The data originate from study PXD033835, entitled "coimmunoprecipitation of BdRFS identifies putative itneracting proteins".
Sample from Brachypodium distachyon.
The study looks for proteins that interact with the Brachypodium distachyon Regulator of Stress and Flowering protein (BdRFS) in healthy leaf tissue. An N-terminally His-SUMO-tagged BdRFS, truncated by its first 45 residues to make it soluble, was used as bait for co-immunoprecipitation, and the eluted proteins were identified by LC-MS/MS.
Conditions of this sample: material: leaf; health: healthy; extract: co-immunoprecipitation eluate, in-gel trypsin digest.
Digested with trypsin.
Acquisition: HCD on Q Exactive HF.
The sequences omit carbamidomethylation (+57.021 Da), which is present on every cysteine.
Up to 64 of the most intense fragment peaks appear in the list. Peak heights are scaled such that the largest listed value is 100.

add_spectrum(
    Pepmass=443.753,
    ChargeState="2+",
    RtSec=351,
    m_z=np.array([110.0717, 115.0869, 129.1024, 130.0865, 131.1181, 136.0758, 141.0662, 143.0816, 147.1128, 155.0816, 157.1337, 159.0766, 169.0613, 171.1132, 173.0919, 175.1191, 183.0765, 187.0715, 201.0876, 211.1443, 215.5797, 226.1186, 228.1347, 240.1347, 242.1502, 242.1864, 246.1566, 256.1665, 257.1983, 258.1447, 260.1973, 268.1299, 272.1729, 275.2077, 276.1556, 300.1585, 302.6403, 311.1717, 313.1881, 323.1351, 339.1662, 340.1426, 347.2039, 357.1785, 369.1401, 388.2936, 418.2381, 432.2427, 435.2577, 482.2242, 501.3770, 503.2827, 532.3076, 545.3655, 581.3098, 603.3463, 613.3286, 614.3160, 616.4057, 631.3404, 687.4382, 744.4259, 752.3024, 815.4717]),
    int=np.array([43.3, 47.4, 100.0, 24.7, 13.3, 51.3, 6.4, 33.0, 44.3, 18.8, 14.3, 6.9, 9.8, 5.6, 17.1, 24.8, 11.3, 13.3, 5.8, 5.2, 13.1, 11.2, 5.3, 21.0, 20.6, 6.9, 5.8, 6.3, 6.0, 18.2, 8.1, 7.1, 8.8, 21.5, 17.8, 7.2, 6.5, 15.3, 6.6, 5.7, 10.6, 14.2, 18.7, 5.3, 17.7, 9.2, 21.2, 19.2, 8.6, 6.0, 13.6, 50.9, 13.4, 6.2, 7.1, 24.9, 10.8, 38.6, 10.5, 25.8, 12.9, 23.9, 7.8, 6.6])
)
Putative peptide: AALQAGVEK
Certainty: 99%
PTMs: none
Bond coverage: 6 of 8
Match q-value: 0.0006
Source protein: RuBisCO large subunit-binding protein subunit alpha, chloroplastic (LOC100846575, I1IW31)
Position in protein: 50-58
Protein's organism: Brachypodium distachyon
Neutral mass: 885.491 Da
Ions assigned:
y1-H2O: 129.1024
y5: 503.2827
a2: 115.0869
y1: 147.1128
y6-NH3: 614.3160
b2: 143.0816
y6: 631.3404
y1-NH3: 130.0865
y7: 744.4259
y4: 432.2427
y2-H2O: 258.1447
y2: 276.1556
y6-H2O: 613.3286
ALQ internal: 313.1881
b3: 256.1665
AGV internal: 228.1347
AGVE internal: 357.1785